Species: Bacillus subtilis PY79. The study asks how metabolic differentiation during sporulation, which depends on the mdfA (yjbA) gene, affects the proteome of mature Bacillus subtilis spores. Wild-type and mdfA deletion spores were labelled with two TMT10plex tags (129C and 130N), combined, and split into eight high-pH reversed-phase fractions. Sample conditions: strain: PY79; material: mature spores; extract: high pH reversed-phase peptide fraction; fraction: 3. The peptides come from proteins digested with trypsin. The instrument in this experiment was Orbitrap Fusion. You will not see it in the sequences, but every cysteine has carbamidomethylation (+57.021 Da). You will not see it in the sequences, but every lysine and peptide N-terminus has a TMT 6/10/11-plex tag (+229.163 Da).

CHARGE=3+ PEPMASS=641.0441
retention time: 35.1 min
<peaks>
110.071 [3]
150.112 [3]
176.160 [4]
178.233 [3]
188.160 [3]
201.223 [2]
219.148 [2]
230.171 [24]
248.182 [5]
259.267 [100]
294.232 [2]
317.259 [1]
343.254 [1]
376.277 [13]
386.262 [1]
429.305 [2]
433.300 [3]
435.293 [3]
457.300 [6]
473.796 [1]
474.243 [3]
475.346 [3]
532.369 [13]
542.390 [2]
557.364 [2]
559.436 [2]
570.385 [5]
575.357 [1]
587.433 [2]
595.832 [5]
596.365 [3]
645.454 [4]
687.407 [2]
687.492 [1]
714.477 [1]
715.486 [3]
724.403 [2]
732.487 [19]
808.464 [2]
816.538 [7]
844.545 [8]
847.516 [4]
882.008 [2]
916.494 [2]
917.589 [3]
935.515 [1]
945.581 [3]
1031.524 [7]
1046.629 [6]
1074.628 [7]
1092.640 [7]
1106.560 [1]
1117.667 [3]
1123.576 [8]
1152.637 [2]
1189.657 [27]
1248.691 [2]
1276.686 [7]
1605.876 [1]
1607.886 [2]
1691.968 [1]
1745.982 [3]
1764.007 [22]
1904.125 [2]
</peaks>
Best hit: KQETEDSIGVK
Match confidence: 99%
Monoisotopic mass: 1920.1136 Da | Matched intensity: 38% | Cleavages seen: 9 of 10 | From protein: Probable 2-ketogluconate reductase (yvcT, O32264) | Position in protein: 183-193 | Taxon: Bacillus subtilis | Stretches of unproven order: E3-T4
Assigned peaks:
- 230.17: whole tag
- 376.28: y1
- 475.35: y2
- 532.37: y3
- 559.44: a1
- 587.43: b1
- 645.45: y4
- 687.49: a2
- 714.48: y5-H2O
- 715.49: b2
- 732.49: y5
- 816.54: a3
- 847.52: y6
- 917.59: a4
- 945.58: b4
- 1046.63: a5
- 1074.63: b5
- 1189.66: b6
- 1248.69: a7
- 1276.69: b7